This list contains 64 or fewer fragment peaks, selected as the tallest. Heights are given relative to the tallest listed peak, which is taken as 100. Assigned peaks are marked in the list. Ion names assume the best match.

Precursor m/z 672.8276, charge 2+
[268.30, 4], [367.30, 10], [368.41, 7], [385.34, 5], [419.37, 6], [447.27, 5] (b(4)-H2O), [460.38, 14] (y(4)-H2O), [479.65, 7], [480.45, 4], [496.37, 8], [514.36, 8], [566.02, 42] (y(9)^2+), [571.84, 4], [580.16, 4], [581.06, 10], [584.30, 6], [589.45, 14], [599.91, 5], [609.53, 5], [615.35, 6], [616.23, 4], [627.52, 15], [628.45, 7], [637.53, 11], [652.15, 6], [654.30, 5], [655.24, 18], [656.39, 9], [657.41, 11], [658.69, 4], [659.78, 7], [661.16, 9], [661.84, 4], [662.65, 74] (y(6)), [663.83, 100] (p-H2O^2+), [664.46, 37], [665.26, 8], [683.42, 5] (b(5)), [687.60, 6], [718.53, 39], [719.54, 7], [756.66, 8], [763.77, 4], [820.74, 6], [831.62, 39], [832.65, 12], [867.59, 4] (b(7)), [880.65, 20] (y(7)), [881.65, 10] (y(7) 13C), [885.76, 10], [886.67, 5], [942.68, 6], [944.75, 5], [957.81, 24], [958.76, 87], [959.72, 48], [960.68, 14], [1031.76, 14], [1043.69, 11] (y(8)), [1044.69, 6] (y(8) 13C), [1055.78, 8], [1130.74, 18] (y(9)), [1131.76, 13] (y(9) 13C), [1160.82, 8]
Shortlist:
  VDSYW(+31.99)PSLFAK [probable, 90%]
Modified residues: dioxidation on W5
Theoretical neutral mass: 1343.6398 Da
Mass error: +0.7 ppm
Precursor neutral mass: 1343.641 Da
Stretches of unproven order: V1-D2, P6-S7, L8-K11

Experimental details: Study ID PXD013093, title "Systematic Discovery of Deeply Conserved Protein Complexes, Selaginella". Sample organism: Selaginella moellendorffii. Conditions of this sample: run type: fraction series; material: green tissue; extract: native protein extract, size exclusion chromatography; fraction: SEC fraction 06. Cleavage enzyme: trypsin. The instrument in this experiment was Orbitrap Fusion Lumos. Fragment masses are of low resolution, good to about 0.5 m/z.